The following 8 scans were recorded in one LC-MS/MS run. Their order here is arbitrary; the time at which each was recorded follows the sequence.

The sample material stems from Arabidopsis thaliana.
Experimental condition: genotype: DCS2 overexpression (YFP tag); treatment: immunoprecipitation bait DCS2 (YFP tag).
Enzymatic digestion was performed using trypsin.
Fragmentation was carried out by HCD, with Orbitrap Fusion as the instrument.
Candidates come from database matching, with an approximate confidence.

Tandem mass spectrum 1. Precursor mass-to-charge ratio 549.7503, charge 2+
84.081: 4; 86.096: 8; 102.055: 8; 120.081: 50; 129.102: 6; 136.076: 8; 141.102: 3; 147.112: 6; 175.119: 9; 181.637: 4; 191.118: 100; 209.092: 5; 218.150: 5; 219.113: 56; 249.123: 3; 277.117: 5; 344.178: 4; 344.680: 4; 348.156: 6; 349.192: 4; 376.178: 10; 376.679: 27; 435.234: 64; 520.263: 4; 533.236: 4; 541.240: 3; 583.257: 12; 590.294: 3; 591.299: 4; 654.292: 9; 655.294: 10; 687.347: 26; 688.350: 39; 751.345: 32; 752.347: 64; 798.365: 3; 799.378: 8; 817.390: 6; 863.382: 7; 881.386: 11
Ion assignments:
* 191.118 = a2
* 219.113 = b2
* 120.081 = Imm-F
* 751.345 = y7
* 687.347 = y7-CH4SO
* 583.257 = y5
* 376.178 = y7^2
* 654.292 = y6
* 102.055 = Imm-E
* 147.112 = y1
* 129.102 = y1-H2O
* 348.156 = b3
* 277.117 = internal FE
* 218.150 = y2
* 84.081 = Imm-K-NH3
* 344.178 = y7-CH4SO^2
* 349.192 = y3
* 249.123 = internal FE-CO
* 541.240 = parent-NH3^2
* 590.294 = y6-CH4SO
Likeliest peptide: AFEPASM[+15.9949]MAK [90%] or AFEPASMM[+15.9949]AK [10%]
RT: 35.1 min

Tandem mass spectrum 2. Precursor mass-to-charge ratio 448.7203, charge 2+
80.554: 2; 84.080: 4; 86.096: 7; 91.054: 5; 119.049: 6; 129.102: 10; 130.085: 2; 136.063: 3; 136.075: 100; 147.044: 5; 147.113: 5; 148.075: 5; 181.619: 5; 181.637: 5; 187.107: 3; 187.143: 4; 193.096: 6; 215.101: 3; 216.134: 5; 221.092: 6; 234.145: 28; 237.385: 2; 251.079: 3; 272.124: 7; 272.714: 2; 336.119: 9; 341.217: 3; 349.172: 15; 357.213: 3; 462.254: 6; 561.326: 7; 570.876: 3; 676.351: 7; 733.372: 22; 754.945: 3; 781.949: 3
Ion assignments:
* 136.075 = Imm-Y
* 234.145 = y2
* 733.372 = y7
* 349.172 = y3
* 129.102 = y1-H2O
* 336.119 = b3
* 561.326 = y5
* 676.351 = y6
* 86.096 = Imm-L/I
* 272.124 = internal GDV
* 462.254 = y4
* 221.092 = b2
* 193.096 = a2
* 147.113 = y1
* 216.134 = y2-H2O
* 84.080 = Imm-K-NH3
* 187.107 = internal DV-CO
* 215.101 = internal DV
* 130.085 = y1-NH3
Likeliest peptide: YGDVIDSK [99%]
RT: 26.6 min

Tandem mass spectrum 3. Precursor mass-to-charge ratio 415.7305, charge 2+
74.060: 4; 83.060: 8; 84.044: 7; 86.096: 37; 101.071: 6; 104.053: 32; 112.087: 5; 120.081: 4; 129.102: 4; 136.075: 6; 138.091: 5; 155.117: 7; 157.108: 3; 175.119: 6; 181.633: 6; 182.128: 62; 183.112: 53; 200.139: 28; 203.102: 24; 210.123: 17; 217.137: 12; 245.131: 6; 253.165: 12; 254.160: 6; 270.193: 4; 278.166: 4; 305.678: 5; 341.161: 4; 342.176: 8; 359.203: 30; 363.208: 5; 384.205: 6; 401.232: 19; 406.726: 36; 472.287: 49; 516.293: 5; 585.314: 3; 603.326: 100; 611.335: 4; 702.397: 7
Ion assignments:
* 603.326 = y5
* 472.287 = y4
* 86.096 = Imm-L/I
* 406.726 = parent-H2O^2
* 104.053 = Imm-M
* 359.203 = y3
* 200.139 = a2
* 203.102 = y2
* 401.232 = internal MIR
* 210.123 = b2-H2O
* 217.137 = internal MI-CO
* 342.176 = y3-NH3
* 84.044 = Imm-Q-NH3
* 702.397 = y6
* 101.071 = a1
* 245.131 = internal MI
* 254.160 = internal RP
* 363.208 = b6^2
* 305.678 = b5-H2O^2
* 112.087 = Imm-R-NH3
* 270.193 = internal IR
* 341.161 = b3-H2O
* 611.335 = b5-NH3
* 585.314 = y5-H2O
Likeliest peptide: QVMIRPS [99%]
RT: 26.7 min

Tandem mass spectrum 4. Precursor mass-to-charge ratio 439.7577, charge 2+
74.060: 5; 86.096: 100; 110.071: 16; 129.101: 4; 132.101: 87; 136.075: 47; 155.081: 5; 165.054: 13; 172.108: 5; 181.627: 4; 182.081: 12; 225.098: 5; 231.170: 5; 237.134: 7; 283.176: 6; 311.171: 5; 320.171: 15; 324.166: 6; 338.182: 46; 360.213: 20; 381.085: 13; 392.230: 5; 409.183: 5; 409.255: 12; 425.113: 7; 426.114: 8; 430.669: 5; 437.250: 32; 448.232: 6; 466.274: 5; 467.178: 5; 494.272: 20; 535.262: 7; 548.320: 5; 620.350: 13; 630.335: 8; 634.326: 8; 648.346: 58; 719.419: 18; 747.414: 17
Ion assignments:
* 86.096 = Imm-L/I
* 132.101 = y1
* 648.346 = b7
* 338.182 = b3
* 437.250 = b4
* 494.272 = b5
* 719.419 = a8
* 747.414 = b8
* 110.071 = Imm-H
* 320.171 = b3-H2O
* 620.350 = a7
* 409.255 = a4
* 630.335 = b7-H2O
* 237.134 = internal HV
* 324.166 = internal SHV
* 311.171 = internal VGPG
* 155.081 = internal GP
* 231.170 = y2
* 225.098 = internal SH
* 466.274 = a5
Likeliest peptide: LSHVGPGVL [99%]
RT: 50.4 min

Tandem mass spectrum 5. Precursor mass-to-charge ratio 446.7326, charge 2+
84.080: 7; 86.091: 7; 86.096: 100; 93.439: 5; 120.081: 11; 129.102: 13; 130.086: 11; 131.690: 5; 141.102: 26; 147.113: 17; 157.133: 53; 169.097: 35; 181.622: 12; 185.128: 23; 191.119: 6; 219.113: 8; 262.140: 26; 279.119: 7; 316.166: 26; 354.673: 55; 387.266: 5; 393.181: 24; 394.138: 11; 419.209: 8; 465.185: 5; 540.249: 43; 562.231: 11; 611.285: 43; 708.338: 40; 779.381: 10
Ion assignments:
* 86.096 = Imm-L/I
* 354.673 = y6^2
* 157.133 = a2
* 540.249 = y4
* 611.285 = y5
* 708.338 = y6
* 169.097 = internal AP
* 316.166 = internal PAF
* 141.102 = internal AP-CO
* 262.140 = y2
* 393.181 = y3
* 185.128 = b2
* 147.113 = y1
* 129.102 = y1-H2O
* 562.231 = internal PAFMD
* 120.081 = Imm-F
* 130.086 = y1-NH3
* 779.381 = y7
* 219.113 = internal AF
* 84.080 = Imm-K-NH3
* 279.119 = internal FM
* 191.119 = internal AF-CO
Likeliest peptide: IAPAFMDK [99%]
RT: 45.1 min

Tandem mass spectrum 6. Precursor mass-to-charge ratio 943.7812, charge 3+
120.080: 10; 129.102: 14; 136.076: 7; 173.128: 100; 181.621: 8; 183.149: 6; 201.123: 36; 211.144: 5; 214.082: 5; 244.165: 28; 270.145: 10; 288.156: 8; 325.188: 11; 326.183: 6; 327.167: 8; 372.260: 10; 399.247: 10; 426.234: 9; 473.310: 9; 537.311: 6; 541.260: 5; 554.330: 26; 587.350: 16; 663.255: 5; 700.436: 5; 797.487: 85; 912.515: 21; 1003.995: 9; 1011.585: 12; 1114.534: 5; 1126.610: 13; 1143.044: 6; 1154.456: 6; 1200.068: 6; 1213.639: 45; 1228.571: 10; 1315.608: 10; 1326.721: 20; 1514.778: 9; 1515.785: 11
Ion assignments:
* 173.128 = a2
* 797.487 = y7
* 1213.639 = y11
* 201.123 = b2
* 244.165 = y2
* 554.330 = internal PINTK
* 912.515 = y8
* 1326.721 = y12
* 587.350 = y5
* 129.102 = y1-H2O
* 1126.610 = y10
* 1011.585 = y9
* 1515.785 = y14 13C
* 325.188 = internal PIN
* 399.247 = y7^2
* 270.145 = b3-H2O
* 372.260 = y3
* 120.080 = Imm-F
* 1514.778 = y14
* 1003.995 = y20^2
* 426.234 = internal PINT
* 473.310 = y4
* 288.156 = b3
* 136.076 = Imm-Y
* 183.149 = internal PI-CO
* 700.436 = y6
* 211.144 = internal PI
Likeliest peptide: SISSGGGGGYGSGSGFGMISDVDPINTKPK [99%]
RT: 88.6 min

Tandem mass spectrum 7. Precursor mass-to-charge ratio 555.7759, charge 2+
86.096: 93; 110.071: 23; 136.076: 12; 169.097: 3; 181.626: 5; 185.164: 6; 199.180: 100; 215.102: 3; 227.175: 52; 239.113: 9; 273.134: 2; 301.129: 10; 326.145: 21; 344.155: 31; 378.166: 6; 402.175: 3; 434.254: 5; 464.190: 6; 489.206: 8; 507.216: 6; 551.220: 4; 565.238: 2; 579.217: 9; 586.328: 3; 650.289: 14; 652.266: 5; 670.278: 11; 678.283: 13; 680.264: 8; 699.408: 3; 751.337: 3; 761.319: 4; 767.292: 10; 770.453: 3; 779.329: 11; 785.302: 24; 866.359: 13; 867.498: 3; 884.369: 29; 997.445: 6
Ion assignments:
* 199.180 = a2
* 86.096 = Imm-L/I
* 227.175 = b2
* 344.155 = y3
* 884.369 = y7
* 785.302 = y6
* 110.071 = Imm-H
* 326.145 = y3-H2O
* 866.359 = y7-H2O
* 136.076 = Imm-Y
* 670.278 = y5
* 767.292 = y6-H2O
* 301.129 = internal YH
* 579.217 = internal DYYH
* 239.113 = internal HT
* 489.206 = y4-H2O
* 997.445 = y8
* 507.216 = y4
* 464.190 = internal YYH
* 378.166 = internal VDY
* 652.266 = y5-H2O
* 586.328 = b5-H2O
* 215.102 = internal VD
* 402.175 = internal YHT
* 565.238 = internal YYHT
* 273.134 = internal YH-CO
Likeliest peptide: LLVDYYHTS [99%]
RT: 61.4 min

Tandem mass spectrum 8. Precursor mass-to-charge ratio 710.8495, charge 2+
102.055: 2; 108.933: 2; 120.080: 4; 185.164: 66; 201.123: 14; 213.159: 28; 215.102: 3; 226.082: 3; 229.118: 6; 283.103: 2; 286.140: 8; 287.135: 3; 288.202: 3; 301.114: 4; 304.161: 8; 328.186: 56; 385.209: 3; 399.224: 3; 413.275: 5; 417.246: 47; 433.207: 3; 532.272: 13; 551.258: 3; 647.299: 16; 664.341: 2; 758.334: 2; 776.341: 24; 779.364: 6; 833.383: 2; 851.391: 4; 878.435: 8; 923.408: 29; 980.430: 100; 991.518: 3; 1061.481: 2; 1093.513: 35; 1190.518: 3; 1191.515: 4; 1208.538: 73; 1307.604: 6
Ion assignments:
* 980.430 = y8
* 1208.538 = y10
* 185.164 = a2
* 328.186 = b3
* 417.246 = y3
* 1093.513 = y9
* 923.408 = y7
* 213.159 = b2
* 776.341 = y6
* 647.299 = y5
* 201.123 = internal DL-CO
* 532.272 = y4
* 286.140 = internal DLG
* 304.161 = y2
* 1307.604 = y11
* 229.118 = internal DL
* 120.080 = Imm-F
* 1191.515 = y10-NH3
* 215.102 = internal VD
* 433.207 = internal DLGF
* 385.209 = internal VDLG
* 287.135 = y2-NH3
* 758.334 = y6-H2O
* 102.055 = Imm-E
Likeliest peptide: LVDLGFEDDIRE [99%]
RT: 90.4 min